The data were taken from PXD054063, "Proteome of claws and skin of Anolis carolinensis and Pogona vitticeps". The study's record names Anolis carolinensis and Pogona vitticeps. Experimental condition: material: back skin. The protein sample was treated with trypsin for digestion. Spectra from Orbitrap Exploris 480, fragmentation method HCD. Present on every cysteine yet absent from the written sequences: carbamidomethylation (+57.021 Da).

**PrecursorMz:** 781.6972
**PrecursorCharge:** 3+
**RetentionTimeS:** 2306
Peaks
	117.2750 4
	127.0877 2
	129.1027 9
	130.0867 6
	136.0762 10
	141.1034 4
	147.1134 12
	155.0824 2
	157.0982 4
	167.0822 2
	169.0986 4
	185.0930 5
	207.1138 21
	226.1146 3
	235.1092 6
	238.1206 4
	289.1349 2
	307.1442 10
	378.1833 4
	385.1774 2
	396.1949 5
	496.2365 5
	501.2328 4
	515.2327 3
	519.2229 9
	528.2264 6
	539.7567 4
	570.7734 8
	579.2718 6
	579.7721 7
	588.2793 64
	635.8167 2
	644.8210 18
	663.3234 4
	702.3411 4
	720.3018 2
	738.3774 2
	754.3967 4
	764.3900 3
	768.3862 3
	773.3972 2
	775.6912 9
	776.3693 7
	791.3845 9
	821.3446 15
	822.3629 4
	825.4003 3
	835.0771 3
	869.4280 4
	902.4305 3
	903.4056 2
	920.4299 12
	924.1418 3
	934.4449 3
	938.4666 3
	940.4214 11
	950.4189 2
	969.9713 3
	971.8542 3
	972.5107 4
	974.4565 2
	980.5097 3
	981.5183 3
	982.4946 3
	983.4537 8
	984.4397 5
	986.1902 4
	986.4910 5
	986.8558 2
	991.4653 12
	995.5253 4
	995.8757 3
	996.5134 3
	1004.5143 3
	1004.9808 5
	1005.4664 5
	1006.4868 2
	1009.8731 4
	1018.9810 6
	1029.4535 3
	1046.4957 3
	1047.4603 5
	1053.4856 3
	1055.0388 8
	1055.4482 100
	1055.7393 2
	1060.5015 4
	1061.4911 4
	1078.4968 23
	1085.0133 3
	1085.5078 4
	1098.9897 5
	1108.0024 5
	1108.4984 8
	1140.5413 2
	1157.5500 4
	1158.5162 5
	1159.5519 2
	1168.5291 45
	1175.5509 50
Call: AYTGREFDDLPSAEQREACK (confident, 99%)
Chemical formula: C98H151N29O36S
Precursor error: +4.3 ppm
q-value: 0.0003
Protein match: Calcium-transporting ATPase (ATP2A1, A0ABM5GSL3)
Protein positions: 652-671
Assigned peaks:
- 129.1027: y1-H2O
- 130.0867: y1-NH3
- 136.0762: immonium Y
- 147.1134: y1
- 157.0982: internal PS-CO
- 167.0822: internal PS-H2O
- 185.0930: internal PS
- 207.1138: a2
- 235.1092: b2
- 289.1349: y2-H2O
- 307.1442: y2
- 378.1833: y3
- 396.1949: y6^2
- 496.2365: y8^2
- 519.2229: b9-H2O^2
- 528.2264: b9^2
- 539.7567: y9^2
- 579.2718: y10-H2O^2
- 579.7721: y10-NH3^2
- 588.2793: y10^2
- 635.8167: y11-H2O^2
- 644.8210: y11^2
- 663.3234: y5
- 702.3411: y12^2
- 775.6912: parent-H2O^3
- 791.3845: y6
- 825.4003: b7
- 903.4056: y7-NH3
- 920.4299: y7
- 940.4214: b8
- 974.4565: b17-H2O^2
- 983.4537: b17^2
- 991.4653: y8
- 1018.9810: b18^2
- 1055.4482: b9
- 1078.4968: y9
- 1098.9897: b19^2
- 1140.5413: a10
- 1157.5500: y10-H2O
- 1158.5162: y10-NH3
- 1168.5291: b10
- 1175.5509: y10